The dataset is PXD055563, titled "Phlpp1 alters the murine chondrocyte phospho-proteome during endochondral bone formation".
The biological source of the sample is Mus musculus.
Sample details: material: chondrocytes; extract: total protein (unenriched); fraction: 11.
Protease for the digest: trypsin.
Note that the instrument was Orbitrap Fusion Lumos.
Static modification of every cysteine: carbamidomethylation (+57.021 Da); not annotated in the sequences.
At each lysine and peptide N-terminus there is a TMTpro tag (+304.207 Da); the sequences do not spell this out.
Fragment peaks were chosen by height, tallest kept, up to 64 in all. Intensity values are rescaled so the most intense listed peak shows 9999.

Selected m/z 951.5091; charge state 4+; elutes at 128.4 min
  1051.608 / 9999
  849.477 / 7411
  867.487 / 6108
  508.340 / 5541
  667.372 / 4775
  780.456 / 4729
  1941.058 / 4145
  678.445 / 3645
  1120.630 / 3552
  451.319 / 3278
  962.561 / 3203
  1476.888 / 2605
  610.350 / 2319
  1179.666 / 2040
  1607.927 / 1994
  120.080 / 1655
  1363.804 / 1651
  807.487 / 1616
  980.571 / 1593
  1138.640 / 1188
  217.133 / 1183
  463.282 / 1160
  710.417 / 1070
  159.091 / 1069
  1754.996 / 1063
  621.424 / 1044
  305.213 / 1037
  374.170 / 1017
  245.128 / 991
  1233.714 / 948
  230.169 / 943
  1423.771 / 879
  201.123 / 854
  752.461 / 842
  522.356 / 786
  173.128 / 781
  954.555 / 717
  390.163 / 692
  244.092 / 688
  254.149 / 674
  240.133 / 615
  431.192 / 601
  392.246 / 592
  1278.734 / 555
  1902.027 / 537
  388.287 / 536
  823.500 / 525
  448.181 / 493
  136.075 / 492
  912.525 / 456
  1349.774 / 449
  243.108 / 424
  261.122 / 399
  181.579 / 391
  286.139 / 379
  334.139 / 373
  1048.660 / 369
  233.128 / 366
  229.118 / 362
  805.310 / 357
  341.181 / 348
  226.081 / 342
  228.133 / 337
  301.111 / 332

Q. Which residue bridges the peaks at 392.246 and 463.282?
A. Here the gap is 71.036, a match for alanine (A) with its residue mass of 71.037.

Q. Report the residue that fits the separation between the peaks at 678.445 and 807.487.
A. The residue mass of glutamate (E) is 129.043, which matches the gap of 129.042.

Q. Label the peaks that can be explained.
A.
Imm-F: 120.08
internal IS-CO: 173.13
internal IS: 201.12
internal PF-CO: 217.13
internal IN: 228.13
internal DI: 229.12
internal NQ: 243.11
internal QD: 244.09
internal PF: 245.13
internal IGD: 286.14
internal QDG: 301.11
tag ion: 305.21
internal FEG: 334.14
internal PFE: 374.17
b1: 392.25
internal PFEG: 431.19
internal QDGF: 448.18
y1: 451.32
b2: 463.28
y2: 508.34
b3: 610.35
y3: 621.42
b4: 667.37
y4: 678.45
a5: 752.46
b5: 780.46
y5: 807.49
b6-H2O: 849.48
b6: 867.49
y6: 954.56
b7-H2O: 962.56
b7: 980.57
b8: 1051.61
b9-H2O: 1120.63
b9: 1138.64
y9: 1179.67
b10-H2O: 1233.71
y10: 1278.73
y11: 1349.77
b12: 1423.77

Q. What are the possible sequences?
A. SAFGISIASIGDINQDGFQDIAVGAPFEGLGK
Certainty: very strong

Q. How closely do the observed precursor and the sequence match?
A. Referenced to the computed m/z of 951.5091, the error is 0.0 ppm.